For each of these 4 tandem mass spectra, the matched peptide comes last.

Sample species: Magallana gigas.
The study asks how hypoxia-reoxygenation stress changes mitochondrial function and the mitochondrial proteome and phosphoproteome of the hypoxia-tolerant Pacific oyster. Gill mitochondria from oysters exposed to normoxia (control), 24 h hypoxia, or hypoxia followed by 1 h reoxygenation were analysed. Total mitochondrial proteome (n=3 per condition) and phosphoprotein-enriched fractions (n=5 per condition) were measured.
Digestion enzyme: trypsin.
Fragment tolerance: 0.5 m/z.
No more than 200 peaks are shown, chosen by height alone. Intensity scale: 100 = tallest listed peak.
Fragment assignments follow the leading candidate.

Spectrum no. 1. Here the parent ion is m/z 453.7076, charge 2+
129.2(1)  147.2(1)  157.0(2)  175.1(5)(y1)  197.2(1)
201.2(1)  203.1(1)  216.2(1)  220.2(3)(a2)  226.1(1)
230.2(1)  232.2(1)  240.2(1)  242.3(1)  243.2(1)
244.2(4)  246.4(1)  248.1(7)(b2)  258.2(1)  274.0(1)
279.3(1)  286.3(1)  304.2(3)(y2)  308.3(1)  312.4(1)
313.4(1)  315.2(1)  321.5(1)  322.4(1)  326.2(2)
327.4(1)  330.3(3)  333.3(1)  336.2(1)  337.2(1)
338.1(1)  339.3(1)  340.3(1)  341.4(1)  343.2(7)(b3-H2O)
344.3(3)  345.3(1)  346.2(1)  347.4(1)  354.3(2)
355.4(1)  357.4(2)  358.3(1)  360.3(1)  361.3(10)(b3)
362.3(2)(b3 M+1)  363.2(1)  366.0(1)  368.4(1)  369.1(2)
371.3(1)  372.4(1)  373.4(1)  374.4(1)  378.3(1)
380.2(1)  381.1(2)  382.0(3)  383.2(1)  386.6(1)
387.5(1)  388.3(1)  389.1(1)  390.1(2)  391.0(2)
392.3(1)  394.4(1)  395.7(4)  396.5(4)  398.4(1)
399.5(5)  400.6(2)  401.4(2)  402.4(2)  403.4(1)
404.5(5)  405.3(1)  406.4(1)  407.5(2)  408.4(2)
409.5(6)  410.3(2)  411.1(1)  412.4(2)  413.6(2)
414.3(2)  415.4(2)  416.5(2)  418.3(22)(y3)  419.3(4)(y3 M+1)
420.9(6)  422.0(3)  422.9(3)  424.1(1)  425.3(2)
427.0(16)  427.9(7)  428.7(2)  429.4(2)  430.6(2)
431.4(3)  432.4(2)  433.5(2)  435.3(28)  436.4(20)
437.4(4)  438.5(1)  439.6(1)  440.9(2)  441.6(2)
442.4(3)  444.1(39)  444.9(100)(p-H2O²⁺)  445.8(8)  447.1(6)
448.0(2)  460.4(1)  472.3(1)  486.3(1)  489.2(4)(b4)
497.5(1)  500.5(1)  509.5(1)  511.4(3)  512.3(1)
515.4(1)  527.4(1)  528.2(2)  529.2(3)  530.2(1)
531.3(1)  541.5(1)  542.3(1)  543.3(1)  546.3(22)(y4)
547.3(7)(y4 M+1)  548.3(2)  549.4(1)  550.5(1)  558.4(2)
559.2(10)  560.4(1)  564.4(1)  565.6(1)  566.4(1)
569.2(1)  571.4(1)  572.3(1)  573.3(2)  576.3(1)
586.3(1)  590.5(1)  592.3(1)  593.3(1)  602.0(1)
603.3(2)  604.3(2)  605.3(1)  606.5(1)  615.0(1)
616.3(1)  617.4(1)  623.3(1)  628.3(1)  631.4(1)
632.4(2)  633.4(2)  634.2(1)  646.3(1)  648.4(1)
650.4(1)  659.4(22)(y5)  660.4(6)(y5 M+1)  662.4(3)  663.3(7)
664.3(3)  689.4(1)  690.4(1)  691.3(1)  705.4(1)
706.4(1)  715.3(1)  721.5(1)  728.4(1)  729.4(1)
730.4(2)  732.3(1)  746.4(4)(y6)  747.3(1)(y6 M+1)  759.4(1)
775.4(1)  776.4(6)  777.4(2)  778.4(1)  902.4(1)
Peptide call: C[+57.0215]SLQNER
How sure: 0.99
PTMs: carbamidomethylation on C1 | Mass error: -2.1 ppm

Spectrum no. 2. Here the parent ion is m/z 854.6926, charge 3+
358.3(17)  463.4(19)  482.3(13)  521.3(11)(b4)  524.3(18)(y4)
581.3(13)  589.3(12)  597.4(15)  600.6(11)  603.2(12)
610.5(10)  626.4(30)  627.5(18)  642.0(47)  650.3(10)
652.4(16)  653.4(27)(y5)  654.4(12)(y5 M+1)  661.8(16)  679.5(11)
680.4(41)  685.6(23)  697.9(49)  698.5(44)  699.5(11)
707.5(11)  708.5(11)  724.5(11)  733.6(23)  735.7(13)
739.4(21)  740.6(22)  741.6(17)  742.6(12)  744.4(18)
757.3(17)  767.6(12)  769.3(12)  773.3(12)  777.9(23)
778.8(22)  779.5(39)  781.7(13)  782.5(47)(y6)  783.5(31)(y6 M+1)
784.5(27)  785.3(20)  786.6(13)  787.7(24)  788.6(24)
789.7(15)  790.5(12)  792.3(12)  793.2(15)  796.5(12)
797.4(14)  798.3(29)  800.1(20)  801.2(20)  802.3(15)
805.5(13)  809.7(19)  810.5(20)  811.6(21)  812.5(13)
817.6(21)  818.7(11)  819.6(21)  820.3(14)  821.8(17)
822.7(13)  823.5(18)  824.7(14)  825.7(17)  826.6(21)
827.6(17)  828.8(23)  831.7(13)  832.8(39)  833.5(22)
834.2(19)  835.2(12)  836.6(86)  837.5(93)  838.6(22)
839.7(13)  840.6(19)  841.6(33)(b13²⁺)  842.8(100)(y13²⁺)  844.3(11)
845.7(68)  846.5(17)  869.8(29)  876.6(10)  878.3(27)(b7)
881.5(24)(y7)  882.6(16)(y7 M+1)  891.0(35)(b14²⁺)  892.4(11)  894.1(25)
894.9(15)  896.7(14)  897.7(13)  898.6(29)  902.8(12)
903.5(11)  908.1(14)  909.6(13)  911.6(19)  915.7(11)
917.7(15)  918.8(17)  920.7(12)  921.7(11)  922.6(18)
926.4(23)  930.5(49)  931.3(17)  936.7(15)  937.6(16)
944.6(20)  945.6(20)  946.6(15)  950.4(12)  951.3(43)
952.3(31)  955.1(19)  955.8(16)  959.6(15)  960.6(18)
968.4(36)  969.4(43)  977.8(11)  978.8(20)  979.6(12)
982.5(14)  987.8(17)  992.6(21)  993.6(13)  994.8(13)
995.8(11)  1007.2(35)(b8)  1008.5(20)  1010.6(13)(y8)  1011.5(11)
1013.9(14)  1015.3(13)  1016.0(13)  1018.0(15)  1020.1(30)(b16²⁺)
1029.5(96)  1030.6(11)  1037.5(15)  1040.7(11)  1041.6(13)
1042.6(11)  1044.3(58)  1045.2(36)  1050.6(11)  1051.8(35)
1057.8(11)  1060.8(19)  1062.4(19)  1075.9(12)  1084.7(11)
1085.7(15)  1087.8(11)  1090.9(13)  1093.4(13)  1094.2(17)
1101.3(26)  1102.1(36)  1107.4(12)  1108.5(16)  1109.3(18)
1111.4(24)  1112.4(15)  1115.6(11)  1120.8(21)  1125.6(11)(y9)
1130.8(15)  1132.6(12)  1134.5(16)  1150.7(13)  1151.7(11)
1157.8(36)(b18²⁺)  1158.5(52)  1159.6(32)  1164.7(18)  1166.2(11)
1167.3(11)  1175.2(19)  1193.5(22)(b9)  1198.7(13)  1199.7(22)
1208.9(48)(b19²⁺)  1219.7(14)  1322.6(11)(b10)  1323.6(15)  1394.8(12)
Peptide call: YPMEPMEEWEDDEVEEYITK
How sure: 0.90
PTMs: none | Mass error: +2.3 ppm

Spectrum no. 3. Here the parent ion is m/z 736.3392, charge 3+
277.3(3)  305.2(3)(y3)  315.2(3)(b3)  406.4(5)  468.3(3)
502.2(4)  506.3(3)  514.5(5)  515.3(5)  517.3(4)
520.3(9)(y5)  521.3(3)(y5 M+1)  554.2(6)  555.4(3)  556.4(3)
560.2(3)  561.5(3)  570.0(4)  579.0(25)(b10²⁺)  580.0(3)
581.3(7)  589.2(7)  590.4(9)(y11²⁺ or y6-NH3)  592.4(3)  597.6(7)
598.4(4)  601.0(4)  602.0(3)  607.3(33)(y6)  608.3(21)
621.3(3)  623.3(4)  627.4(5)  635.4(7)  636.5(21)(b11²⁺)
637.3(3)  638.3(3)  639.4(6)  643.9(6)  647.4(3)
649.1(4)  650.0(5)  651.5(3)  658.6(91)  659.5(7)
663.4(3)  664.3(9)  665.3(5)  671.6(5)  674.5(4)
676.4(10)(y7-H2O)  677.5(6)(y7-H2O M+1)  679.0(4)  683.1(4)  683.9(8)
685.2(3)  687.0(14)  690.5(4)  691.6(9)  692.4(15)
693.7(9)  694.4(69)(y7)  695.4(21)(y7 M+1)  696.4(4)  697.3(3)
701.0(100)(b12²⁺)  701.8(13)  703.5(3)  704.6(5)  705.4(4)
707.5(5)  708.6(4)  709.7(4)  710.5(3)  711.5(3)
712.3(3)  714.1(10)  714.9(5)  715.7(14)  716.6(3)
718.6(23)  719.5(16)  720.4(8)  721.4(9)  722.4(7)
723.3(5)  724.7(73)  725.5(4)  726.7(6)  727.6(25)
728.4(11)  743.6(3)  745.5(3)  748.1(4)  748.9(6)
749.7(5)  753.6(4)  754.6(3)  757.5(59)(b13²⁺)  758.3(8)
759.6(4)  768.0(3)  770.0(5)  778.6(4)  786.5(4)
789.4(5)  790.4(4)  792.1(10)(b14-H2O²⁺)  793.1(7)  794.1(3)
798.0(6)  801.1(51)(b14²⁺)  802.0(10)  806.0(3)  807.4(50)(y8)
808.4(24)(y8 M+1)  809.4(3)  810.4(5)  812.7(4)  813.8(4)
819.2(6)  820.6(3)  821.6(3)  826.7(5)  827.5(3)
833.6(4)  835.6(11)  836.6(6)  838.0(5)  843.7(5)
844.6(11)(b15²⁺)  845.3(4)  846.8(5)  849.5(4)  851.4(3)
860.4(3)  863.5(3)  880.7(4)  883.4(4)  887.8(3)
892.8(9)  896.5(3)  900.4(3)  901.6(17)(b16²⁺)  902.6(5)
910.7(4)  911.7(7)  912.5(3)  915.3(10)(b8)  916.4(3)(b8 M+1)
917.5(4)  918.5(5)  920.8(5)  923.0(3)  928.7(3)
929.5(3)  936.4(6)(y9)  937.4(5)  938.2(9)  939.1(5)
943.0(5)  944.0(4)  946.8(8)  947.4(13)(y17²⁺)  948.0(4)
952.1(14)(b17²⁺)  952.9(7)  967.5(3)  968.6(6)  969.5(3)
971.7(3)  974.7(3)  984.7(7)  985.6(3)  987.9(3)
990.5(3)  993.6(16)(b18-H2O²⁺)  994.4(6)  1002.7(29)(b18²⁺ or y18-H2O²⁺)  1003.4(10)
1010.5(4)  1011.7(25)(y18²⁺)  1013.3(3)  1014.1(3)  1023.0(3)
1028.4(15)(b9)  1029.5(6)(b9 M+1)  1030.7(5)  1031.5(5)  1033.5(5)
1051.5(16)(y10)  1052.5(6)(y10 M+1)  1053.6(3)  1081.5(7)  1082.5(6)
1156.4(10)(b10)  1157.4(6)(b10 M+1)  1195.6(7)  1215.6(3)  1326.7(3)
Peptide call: NAEAERDELQDELSSNTTGK
How sure: 0.99
PTMs: none | Mass error: -1.3 ppm

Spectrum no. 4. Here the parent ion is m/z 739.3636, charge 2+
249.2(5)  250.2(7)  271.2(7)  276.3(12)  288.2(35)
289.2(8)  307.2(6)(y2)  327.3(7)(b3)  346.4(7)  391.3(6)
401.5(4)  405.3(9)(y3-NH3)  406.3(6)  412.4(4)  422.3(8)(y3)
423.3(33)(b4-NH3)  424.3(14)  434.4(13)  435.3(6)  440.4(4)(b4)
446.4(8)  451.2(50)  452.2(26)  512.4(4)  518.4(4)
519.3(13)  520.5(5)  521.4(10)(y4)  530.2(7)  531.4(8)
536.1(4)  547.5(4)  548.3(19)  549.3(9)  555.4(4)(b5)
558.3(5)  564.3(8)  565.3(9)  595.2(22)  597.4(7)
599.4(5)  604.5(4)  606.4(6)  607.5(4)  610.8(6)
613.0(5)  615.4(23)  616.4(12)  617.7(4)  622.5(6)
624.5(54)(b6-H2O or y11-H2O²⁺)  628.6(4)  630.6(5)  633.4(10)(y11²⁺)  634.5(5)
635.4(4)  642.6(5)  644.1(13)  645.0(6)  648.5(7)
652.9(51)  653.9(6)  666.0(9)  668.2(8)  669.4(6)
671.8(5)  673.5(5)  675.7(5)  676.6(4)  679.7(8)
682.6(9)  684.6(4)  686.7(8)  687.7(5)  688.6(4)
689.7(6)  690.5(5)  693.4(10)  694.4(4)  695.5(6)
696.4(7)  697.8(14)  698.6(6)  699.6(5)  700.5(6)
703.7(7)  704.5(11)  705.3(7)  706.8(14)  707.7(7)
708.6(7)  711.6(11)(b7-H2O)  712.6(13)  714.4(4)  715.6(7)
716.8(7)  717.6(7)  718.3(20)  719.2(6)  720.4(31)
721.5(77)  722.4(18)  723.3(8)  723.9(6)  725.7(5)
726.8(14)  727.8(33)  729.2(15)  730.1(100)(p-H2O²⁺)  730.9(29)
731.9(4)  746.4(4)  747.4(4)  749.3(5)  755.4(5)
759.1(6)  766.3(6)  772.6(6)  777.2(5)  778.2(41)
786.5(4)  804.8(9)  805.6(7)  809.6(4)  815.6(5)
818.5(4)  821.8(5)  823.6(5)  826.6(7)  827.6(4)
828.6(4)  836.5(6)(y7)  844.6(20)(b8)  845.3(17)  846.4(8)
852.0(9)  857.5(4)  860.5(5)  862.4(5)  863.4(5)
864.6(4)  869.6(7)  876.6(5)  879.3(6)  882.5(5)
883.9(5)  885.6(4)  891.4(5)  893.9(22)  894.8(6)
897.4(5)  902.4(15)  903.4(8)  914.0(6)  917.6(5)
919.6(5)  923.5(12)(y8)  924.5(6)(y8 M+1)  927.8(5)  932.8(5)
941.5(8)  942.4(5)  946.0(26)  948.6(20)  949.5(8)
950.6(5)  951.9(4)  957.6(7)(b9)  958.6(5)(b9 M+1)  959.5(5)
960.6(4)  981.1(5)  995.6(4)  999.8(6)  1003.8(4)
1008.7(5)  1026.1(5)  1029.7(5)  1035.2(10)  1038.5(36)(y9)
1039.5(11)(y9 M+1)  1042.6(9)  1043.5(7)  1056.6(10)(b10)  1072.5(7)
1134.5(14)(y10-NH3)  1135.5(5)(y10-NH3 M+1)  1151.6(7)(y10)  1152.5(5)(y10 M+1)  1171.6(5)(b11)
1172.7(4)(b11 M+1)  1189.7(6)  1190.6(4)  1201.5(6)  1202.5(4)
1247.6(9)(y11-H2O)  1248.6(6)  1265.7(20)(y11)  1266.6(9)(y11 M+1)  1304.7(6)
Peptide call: IVNIDSSDIVDC[+57.0215]K
How sure: 0.99
PTMs: carbamidomethylation on C12 | Mass error: -0.2 ppm